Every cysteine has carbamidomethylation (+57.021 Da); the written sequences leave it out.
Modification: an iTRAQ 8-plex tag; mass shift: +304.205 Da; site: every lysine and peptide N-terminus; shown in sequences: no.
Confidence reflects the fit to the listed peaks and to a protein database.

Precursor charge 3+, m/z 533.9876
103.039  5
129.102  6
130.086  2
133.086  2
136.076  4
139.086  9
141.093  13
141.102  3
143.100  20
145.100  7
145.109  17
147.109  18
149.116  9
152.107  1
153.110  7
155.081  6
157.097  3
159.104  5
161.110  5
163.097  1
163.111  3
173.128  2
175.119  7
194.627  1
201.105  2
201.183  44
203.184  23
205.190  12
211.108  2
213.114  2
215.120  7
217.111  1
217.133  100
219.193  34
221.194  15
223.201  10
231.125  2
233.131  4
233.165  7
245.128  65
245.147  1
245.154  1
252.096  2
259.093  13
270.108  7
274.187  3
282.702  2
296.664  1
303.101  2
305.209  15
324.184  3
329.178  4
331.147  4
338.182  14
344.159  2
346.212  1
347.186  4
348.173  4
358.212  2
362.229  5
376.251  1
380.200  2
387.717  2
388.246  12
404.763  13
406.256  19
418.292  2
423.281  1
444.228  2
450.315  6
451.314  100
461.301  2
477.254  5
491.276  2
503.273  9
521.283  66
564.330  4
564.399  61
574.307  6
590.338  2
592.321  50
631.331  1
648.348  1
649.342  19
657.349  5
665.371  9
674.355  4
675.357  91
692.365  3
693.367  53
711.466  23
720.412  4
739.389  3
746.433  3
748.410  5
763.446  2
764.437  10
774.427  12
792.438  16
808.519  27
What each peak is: {"y(1) +K": 451.314, "y(2) +I": 564.399, "y(2)^2+": 282.702, "y(3) +F": 711.466, "y(4) +P": 808.519, "y(4)^2+": 404.763, "b(1) +T": 406.256, "b(2) +D": 521.283, "b(3) +A": 592.321, "b(4) +T": 693.367, "b(5) +V": 792.438, "y(2)-17^2+": 274.187, "b(2)-18": 503.273, "b(3)-18": 574.307, "b(4)-18": 675.357, "b(5)-18": 774.427, "a(3)": 564.330, "a(4)": 665.371, "a(5)": 764.437, "internal PF-28": 217.133, "internal PF": 245.128, "internal PFI": 358.212, "intact tag": 305.209}
Possible peptides:
1) TDATVPFIK (prob. 99%)
Mods: only the fixed ones | Calculated mass: 1598.9493 Da | Bonds covered: 8 of 8 | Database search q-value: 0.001 | Protein match: Peptidase (MAE_02600, B0JM65)

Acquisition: Species: Microcystis aeruginosa. The study asks how phosphorus limitation changes the proteome of the bloom-forming cyanobacterium Microcystis aeruginosa FACHB-905 and its microcystin production. Cultures were grown for 7 days at 5.4, 0.054 or 0 mg/L phosphorus, and biological replicates were combined in one 8-plex iTRAQ experiment. The runs are the 15 SCX fractions of that single labelled mixture. Sample conditions: strain: FACHB-905; material: cells; medium: BG-11 with varied phosphorus; time: 7 days; mixed conditions: phosphorus 5.4 mg/L (2 replicates), 0.054 mg/L (3 replicates), 0 mg/L (3 replicates); fraction: SCX fraction 6. Digest: trypsin. For these measurements the instrument was Q Exactive HF and fragmentation was done by HCD.